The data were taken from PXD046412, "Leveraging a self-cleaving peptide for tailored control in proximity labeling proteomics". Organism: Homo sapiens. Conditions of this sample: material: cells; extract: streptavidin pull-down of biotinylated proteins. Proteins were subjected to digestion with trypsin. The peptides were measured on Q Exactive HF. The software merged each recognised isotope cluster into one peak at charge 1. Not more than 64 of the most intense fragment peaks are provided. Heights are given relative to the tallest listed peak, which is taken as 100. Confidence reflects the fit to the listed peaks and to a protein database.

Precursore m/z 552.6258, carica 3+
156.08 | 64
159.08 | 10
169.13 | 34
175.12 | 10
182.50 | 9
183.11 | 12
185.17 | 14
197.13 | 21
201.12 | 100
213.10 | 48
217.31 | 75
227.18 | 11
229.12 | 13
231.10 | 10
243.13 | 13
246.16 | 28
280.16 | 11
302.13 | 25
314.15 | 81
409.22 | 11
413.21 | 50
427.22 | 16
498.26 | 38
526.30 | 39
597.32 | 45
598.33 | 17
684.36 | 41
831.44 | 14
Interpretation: DLPVTEAVFSALVTGH (near certain, 99%)
PTMs: none | Theoretical neutral mass: 1654.8566 Da | Error: -0.6 ppm | Cleavages seen: 8 of 15 | Protein: Leucine-rich PPR motif-containing protein, mitochondrial (LRPPRC, P42704) | Position in protein: 227-242 | Taxon: Homo sapiens | Precursor neutral mass: 1654.856 Da | Stretches of unproven order: D1-L2, P3-V8, S10-A11
Ion assignments: 156.08 [y1]; 213.10 [y2]; 314.15 [y3]; 413.21 [y4]; 526.30 [y5]; 684.36 [y7]; 831.44 [y8]; 229.12 [b2]; 201.12 [a2]; 159.08 [int(SA)]; 169.13 [int(PV-CO)]; 197.13 [int(PV)]; 302.13 [int(TEA)]; 427.22 [int(PVTE)]; 498.26 [int(PVTEA)]; 597.32 [int(PVTEAV)]